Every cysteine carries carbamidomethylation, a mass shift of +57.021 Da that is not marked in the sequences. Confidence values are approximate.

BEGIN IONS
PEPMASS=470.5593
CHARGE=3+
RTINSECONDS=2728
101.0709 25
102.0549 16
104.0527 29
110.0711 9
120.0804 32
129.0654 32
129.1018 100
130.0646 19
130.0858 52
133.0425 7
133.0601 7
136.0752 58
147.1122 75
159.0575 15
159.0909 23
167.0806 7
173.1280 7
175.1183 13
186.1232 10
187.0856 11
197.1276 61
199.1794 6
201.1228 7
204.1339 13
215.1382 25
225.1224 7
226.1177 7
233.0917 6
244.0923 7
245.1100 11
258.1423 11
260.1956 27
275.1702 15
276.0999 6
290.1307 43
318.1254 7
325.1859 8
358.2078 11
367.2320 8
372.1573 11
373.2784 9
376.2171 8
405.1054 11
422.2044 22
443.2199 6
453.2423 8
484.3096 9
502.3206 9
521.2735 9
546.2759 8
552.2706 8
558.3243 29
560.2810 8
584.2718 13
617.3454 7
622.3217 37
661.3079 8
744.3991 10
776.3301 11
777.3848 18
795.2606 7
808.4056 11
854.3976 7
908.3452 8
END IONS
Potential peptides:
1) EIM(ox)DKCDEIIK 99%
Molecular formula: C58H100N14O22S2; Theoretical neutral mass: 1408.6578 Da; Intensity explained: 40%; Cleavages seen: 8 of 10; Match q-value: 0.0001; Stretches of unproven order: E1-I2, M3-D4
Peak identities:
147.11,y1
260.20,y2
373.28,y3
502.32,y4
617.35,y5
777.38,y6
453.24,y7^2+
584.27,y9^2+
908.35,b7
129.10,y1-H2O
130.09,y1-NH3
484.31,y4-H2O
552.27,y9-CH4SO^2+
225.12,b2-H2O
372.16,b3-H2O
102.05,a1
215.14,a2
405.11,CDE internal
104.05,imm. M
133.04,imm. C(cam)

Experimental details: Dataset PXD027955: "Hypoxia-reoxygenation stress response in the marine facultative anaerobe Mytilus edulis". The sample analysed here came from Mytilus edulis. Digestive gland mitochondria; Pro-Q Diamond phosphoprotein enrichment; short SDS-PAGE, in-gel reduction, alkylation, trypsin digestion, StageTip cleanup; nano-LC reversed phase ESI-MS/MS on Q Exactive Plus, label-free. Sample details: material: digestive gland mitochondria; extract: phosphoprotein enrichment; treatment: normoxic control. The sample was digested using trypsin.